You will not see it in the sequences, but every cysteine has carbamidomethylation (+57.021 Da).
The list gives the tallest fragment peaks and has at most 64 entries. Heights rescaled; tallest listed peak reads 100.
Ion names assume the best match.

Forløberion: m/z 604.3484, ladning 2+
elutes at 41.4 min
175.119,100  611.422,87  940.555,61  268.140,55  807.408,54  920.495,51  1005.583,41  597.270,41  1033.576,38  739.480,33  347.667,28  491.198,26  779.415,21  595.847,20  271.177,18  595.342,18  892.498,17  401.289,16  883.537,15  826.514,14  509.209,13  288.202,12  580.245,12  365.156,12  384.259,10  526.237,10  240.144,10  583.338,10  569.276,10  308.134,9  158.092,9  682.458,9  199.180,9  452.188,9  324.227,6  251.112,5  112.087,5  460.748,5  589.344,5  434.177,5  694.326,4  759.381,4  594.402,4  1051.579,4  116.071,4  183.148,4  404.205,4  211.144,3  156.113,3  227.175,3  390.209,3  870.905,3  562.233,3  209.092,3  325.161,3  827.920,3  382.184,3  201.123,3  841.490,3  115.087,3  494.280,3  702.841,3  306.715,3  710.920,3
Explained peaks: 175.119 is y1+ +R; 288.202 is y2+ +L; 401.289 is y3+ +L; 611.422 is y5+ +PI; 682.458 is y6+ +A; 739.480 is y7+ +G; 826.514 is y8+ +S; 883.537 is y9+ +G; 940.555 is y10+ +G; 268.140 is b2+ +[Gln->pyro-Glu]-QR; 325.161 is b3+ +G; 382.184 is b4+ +G; 526.237 is b6+ +SG; 597.270 is b7+ +A; 694.326 is b8+ +P; 347.667 is b8++; 807.408 is b9+ +I; 404.205 is b9++; 920.495 is b10+ +L; 460.748 is b10++; 1033.576 is b11+ +L; 158.092 is y1-NH3+; 271.177 is y2-NH3+; 384.259 is y3-NH3+; 594.402 is y5-NH3+; 251.112 is b2-NH3+; 308.134 is b3-NH3+; 365.156 is b4-NH3+; 452.188 is b5-NH3+; 509.209 is b6-NH3+; 580.245 is b7-NH3+; 240.144 is a2+; 569.276 is a7+; 779.415 is a9+; 892.498 is a10+; 1005.583 is a11+; 595.342 is p-H2O++; 183.148 is PI-CO internal; 199.180 is IL-CO internal; 211.144 is PI internal; 227.175 is IL internal; 324.227 is PIL internal; 112.087 is immonium R-NH3; 595.847 is p-H2O++ 13C
Candidate: [Gln->pyro-Glu]-QRGGSGAPILLR
Probability: 0.99
Alternative assignments: none in contention
Modifications: cyclisation to pyroglutamate on the N-terminus
Elemental formula: C52H90N18O15
Mass error: -0.9 ppm
Explained intensity: 91%
Backbone bonds with an ion: 10 of 11
Protein's organism: Homo sapiens
Residues the ladder does not order: Q1-R2

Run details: The sample material stems from Homo sapiens. Spectra were acquired by HCD fragmentation.